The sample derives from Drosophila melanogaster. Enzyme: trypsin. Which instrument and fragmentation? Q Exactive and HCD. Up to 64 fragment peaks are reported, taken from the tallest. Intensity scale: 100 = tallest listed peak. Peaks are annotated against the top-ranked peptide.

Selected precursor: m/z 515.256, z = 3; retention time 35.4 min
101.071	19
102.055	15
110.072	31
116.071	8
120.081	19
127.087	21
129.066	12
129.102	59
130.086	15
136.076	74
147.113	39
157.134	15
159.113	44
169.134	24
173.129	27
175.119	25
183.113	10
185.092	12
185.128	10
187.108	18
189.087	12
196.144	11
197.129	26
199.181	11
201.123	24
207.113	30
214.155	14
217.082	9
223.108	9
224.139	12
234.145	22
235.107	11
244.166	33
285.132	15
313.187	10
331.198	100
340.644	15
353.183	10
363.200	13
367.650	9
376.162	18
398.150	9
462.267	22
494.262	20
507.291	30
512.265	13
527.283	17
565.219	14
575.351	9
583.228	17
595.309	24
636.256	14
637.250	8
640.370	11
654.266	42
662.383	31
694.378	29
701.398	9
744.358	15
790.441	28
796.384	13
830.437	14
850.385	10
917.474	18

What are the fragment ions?
y1 (147.113) | y2 (234.145) | y3 (331.198) | y4 (494.262) | y5 (595.309) | y6 (694.378) | b3 (398.150) | b5 (583.228) | b6 (654.266) | b7^2 (376.162) | b8 (850.385) | y1-H2O (129.102) | y1-NH3 (130.086) | y3-H2O (313.187) | b5-H2O (565.219) | b6-H2O (636.256) | b7-NH3^2 (367.650) | a1 (102.055) | imm(Q) (101.071) | imm(H) (110.072) | imm(Y) (136.076)

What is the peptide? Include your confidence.
EMHGQAPVVTYPSK 99%

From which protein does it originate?
Cleavage and polyadenylation specificity factor subunit 6 (Cpsf6, Q9VSH4), residues 160 to 173.